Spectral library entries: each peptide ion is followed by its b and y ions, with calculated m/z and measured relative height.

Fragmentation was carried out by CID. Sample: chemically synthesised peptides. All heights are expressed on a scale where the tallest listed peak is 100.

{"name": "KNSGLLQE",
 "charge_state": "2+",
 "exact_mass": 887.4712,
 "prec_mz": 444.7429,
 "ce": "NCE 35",
 "peak_mz": [148.060, 243.145, 276.119, 307.187, 330.177, 371.216, 387.199, 389.203, 500.283, 502.287, 559.309, 613.367, 646.341, 741.425, 760.384],
 "intensity": [33, 7, 38, 7, 6, 39, 4, 41, 61, 2, 5, 91, 10, 100, 1],
 "label": ["y1", "b2", "y2", "b6^2", "b3", "b7^2", "b4", "y3", "b5", "y4", "y5", "b6", "y6", "b7", "y7"]}

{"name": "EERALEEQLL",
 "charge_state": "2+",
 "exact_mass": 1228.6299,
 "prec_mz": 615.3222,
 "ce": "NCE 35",
 "peak_mz": [245.186, 300.161, 364.682, 373.245, 415.194, 429.204, 486.231, 493.233, 502.287, 549.775, 550.801, 599.315, 728.357, 744.414, 815.451, 857.400, 971.552, 985.458, 1098.543, 1100.595],
 "intensity": [6, 2, 1, 3, 2, 3, 6, 18, 22, 100, 64, 8, 7, 4, 2, 18, 2, 44, 6, 4],
 "label": ["y2", "b5^2", "b6^2", "y3", "b3", "b7^2", "b4", "b8^2", "y4", "b9^2", "y9^2", "b5", "b6", "y6", "y7", "b7", "y8", "b8", "b9", "y9"]}

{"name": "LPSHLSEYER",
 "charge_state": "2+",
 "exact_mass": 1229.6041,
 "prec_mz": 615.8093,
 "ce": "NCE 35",
 "peak_mz": [175.119, 211.144, 298.176, 304.162, 435.235, 467.225, 510.741, 528.753, 548.319, 559.267, 596.267, 635.351, 683.299, 764.394, 796.384, 927.457, 933.442, 1020.474, 1056.500, 1117.527],
 "intensity": [2, 2, 2, 3, 14, 42, 42, 2, 16, 100, 6, 2, 56, 6, 40, 2, 14, 25, 10, 2],
 "label": ["y1", "b2", "b3", "y2", "b4", "y3", "y8^2", "b9^2", "b5", "y9^2", "y4", "b6", "y5", "b7", "y6", "b8", "y7", "y8", "b9", "y9"]}

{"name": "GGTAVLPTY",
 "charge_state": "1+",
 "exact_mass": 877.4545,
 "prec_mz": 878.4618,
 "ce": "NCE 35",
 "peak_mz": [283.129, 380.182, 386.203, 493.266, 499.287, 592.334, 596.340, 663.371, 697.388, 764.419],
 "intensity": [3, 37, 10, 37, 100, 3, 4, 2, 16, 2],
 "label": ["y2", "y3", "b5", "y4", "b6", "y5", "b7", "y6", "b8", "y7"]}

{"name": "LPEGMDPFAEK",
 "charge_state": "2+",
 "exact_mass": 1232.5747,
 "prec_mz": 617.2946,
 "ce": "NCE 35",
 "peak_mz": [211.144, 276.155, 340.187, 347.193, 494.261, 512.226, 528.249, 560.753, 591.314, 643.276, 706.341, 837.381, 887.397, 894.403, 958.434, 1023.445, 1087.476, 1120.498],
 "intensity": [3, 1, 4, 2, 1, 2, 2, 100, 55, 28, 8, 4, 2, 24, 2, 19, 3, 3],
 "label": ["b2", "y2", "b3", "y3", "y4", "y9^2", "b5", "y10^2", "y5", "b6", "y6", "y7", "b8", "y8", "b9", "y9", "b10", "y10"]}

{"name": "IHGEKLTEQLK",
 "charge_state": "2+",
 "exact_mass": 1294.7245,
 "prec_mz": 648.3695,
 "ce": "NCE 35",
 "peak_mz": [251.150, 260.197, 308.172, 388.255, 437.214, 517.298, 518.775, 523.298, 565.309, 575.317, 591.828, 618.346, 678.393, 731.430, 779.441, 859.525, 908.484, 988.567, 1036.542, 1045.589, 1149.626],
 "intensity": [31, 2, 5, 5, 8, 4, 6, 8, 6, 12, 89, 14, 5, 15, 4, 13, 13, 6, 9, 100, 9],
 "label": ["b2", "y2", "b3", "y3", "b4", "y4", "b9^2", "y9^2", "b5", "b10^2", "y10^2", "y5", "b6", "y6", "b7", "y7", "b8", "y8", "b9", "y9", "b10"]}

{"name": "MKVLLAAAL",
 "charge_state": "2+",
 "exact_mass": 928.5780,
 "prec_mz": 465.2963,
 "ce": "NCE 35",
 "peak_mz": [132.102, 203.139, 260.143, 274.176, 345.213, 359.211, 364.230, 399.776, 458.297, 472.295, 571.381, 585.379, 656.416, 670.450, 727.453, 798.545],
 "intensity": [3, 37, 18, 26, 40, 6, 9, 86, 45, 36, 8, 68, 59, 78, 58, 100],
 "label": ["y1", "y2", "b2", "y3", "y4", "b3", "b7^2", "y8^2", "y5", "b4", "y6", "b5", "b6", "y7", "b7", "y8"]}

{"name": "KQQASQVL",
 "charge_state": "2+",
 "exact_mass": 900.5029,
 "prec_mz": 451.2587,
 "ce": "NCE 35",
 "peak_mz": [132.102, 231.170, 257.161, 336.177, 359.229, 385.711, 456.257, 517.298, 543.289, 645.357, 671.347, 770.416, 773.415],
 "intensity": [5, 16, 2, 8, 6, 100, 3, 4, 8, 4, 46, 48, 1],
 "label": ["y1", "y2", "b2", "b6^2", "y3", "b7^2", "b4", "y5", "b5", "y6", "b6", "b7", "y7"]}

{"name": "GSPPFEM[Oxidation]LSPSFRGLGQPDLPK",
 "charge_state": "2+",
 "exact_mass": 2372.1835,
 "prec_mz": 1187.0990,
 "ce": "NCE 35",
 "peak_mz": [357.250, 472.277, 569.329, 697.388, 749.904, 754.409, 762.313, 806.446, 867.493, 875.397, 879.964, 902.938, 924.515, 944.485, 951.464, 962.429, 1008.978, 1018.019, 1059.482, 1065.520, 1066.546, 1080.616, 1114.046, 1115.072, 1146.514, 1158.588, 1227.684, 1293.582, 1314.716, 1411.769, 1449.683, 1498.801, 1506.705, 1611.885, 1619.789, 1676.810, 1758.921, 1804.869],
 "intensity": [7, 2, 20, 1, 2, 8, 2, 2, 2, 4, 12, 3, 7, 7, 2, 5, 5, 2, 5, 30, 5, 7, 7, 100, 44, 7, 3, 3, 2, 28, 4, 16, 2, 6, 6, 4, 1, 28],
 "label": ["y3", "y4", "y5", "y6", "y14^2", "y7", "b7", "y15^2", "y8", "b8", "y16^2", "b17^2", "y9", "y17^2", "b18^2", "b9", "b19^2", "y18^2", "b10", "b20^2", "y19^2", "y10", "b21^2", "y20^2", "b11", "y21^2", "y11", "b12", "y12", "y13", "b13", "y14", "b14", "y15", "b15", "b16", "y16", "b17"]}

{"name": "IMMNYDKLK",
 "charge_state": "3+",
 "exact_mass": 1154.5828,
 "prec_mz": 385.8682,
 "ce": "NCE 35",
 "peak_mz": [245.132, 456.236, 503.319, 521.757, 666.382, 780.425],
 "intensity": [7, 100, 2, 88, 2, 2],
 "label": ["b2", "y7^2", "y4", "y8^2", "y5", "y6"]}

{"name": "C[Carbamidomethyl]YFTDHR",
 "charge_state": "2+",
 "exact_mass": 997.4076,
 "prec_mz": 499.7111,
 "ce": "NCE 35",
 "peak_mz": [175.119, 312.178, 324.101, 338.164, 419.696, 427.205, 471.170, 528.253, 572.217, 675.321, 687.244, 824.303, 838.384],
 "intensity": [8, 75, 29, 4, 2, 10, 34, 32, 6, 100, 25, 6, 3],
 "label": ["y1", "y2", "b2", "y5^2", "y6^2", "y3", "b3", "y4", "b4", "y5", "b5", "b6", "y6"]}

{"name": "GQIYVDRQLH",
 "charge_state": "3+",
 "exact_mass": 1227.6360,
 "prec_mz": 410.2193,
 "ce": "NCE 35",
 "peak_mz": [156.077, 186.087, 277.164, 299.171, 334.677, 384.212, 465.743, 522.285, 537.291],
 "intensity": [1, 21, 2, 7, 3, 7, 49, 100, 1],
 "label": ["y1", "b2", "y4^2", "b3", "y5^2", "y6^2", "y7^2", "y8^2", "b9^2"]}

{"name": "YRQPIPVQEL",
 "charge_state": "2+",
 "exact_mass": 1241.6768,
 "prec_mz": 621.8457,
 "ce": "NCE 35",
 "peak_mz": [261.145, 320.172, 389.203, 448.230, 491.777, 556.298, 585.324, 658.367, 795.461, 854.488, 923.520, 982.547],
 "intensity": [2, 2, 4, 4, 4, 38, 87, 100, 3, 12, 3, 13],
 "label": ["y2", "b2", "y3", "b3", "b8^2", "b9^2", "y5", "b5", "y7", "b7", "y8", "b8"]}

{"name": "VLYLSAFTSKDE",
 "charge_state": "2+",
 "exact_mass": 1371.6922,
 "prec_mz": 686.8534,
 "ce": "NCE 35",
 "peak_mz": [213.160, 263.087, 376.223, 391.182, 399.187, 442.703, 478.214, 489.307, 499.245, 555.813, 576.339, 579.262, 580.777, 613.327, 637.319, 647.376, 726.330, 794.445, 797.368, 884.400, 895.492, 982.524, 997.484, 1110.619, 1160.547, 1225.646, 1273.631],
 "intensity": [13, 38, 31, 27, 4, 6, 42, 23, 6, 31, 21, 62, 37, 100, 46, 48, 65, 40, 46, 98, 27, 29, 52, 87, 58, 63, 2],
 "label": ["b2", "y2", "b3", "y3", "y7^2", "y8^2", "y4", "b4", "y9^2", "b10^2", "b5", "y5", "y10^2", "b11^2", "y11^2", "b6", "y6", "b7", "y7", "y8", "b8", "b9", "y9", "b10", "y10", "b11", "y11"]}